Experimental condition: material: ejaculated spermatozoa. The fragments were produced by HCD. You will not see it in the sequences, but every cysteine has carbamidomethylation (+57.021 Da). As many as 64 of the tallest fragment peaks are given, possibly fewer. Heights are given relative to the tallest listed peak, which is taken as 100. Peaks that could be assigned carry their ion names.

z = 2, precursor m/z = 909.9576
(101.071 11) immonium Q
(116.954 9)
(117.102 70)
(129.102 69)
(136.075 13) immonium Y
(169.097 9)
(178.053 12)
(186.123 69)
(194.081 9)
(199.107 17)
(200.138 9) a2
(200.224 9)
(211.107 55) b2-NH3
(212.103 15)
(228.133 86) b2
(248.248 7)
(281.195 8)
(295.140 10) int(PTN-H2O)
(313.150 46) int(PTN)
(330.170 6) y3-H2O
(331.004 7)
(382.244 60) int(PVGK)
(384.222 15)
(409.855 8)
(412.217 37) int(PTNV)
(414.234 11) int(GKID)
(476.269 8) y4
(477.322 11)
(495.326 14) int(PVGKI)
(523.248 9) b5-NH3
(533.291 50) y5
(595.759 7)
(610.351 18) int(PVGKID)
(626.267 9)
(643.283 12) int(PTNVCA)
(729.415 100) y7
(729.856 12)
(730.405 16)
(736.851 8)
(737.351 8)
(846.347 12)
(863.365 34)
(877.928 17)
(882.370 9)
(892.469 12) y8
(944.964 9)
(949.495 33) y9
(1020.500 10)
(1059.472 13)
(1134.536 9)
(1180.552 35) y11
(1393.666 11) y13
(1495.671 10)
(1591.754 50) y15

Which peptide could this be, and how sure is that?
VQPTNVCAGYPVGKIDT (99%)

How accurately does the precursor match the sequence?
That is an error of +1.4 ppm, since the calculated m/z is 909.9564.

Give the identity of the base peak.
At m/z 729.415: y7, corresponding to the last 7 residues (PVGKIDT), charge 1+.